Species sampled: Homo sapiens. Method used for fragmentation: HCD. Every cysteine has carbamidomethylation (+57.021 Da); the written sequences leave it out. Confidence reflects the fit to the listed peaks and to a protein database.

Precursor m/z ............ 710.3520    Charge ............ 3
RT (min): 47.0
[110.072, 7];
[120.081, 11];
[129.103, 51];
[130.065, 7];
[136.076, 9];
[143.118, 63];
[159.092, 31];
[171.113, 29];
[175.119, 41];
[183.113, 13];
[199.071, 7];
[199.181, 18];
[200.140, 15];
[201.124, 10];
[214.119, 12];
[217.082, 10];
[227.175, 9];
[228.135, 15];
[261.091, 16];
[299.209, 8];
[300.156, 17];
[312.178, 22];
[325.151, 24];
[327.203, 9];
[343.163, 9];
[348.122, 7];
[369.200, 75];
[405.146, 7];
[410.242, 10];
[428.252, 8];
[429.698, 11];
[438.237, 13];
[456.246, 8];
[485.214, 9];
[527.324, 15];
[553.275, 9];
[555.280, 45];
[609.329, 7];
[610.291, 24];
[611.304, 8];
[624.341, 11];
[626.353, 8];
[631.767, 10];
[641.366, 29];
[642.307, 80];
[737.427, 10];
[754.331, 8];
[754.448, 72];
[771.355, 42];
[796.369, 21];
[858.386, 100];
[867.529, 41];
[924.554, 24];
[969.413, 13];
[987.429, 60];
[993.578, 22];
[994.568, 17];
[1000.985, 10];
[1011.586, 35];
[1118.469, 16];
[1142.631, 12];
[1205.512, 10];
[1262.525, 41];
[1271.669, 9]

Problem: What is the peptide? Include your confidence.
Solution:
* KGIEVNLLGSMESESWGHR (near certain)

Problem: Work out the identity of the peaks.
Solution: 858.386: y7, 642.307: y5, 369.200: y3, 754.448: b7, 143.118: int(GI-CO), 987.429: y8, 555.280: y4, 771.355: y6, 1262.525: y11, 175.119: y1, 867.529: b8, 1011.586: b10, 159.092: W immonium, 171.113: int(GI), 641.366: b6, 325.151: int(EVN-H2O), 924.554: b9, 993.578: b10-H2O, 312.178: y2, 199.181: int(LL-CO), 300.156: int(GIE), 994.568: b10-NH3, 261.091: int(ME), 1118.469: y9, 200.140: int(NL-CO), 228.135: int(NL), 527.324: b5, 969.413: y8-H2O, 214.119: int(VN), 1142.631: b11, 429.698: y7 2+, 624.341: b6-NH3, 631.767: y11 2+, 1000.985: y18 2+, 217.082: int(ES), 1205.512: y10, 410.242: b4-H2O, 737.427: b7-NH3, 1271.669: b12, 485.214: y8-H2O 2+, 327.203: int(VNL), 227.175: int(LL), 343.163: int(EVN), 456.246: int(IEVN), 428.252: b4, 754.331: y6-NH3, 299.209: b3, 405.146: int(GSME), 348.122: int(SME), 110.072: H immonium, 199.071: int(ES-H2O)

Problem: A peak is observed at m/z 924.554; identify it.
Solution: The m/z 924.554 peak is b9, meaning the first 9 residues (KGIEVNLLG), charge 1+.

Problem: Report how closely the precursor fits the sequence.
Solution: Calc. m/z 710.3530, error -1.4 ppm.

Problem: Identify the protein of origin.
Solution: KN motif and ankyrin repeat domain-containing protein 4 (KANK4, Q5T7N3), residues 430 to 448.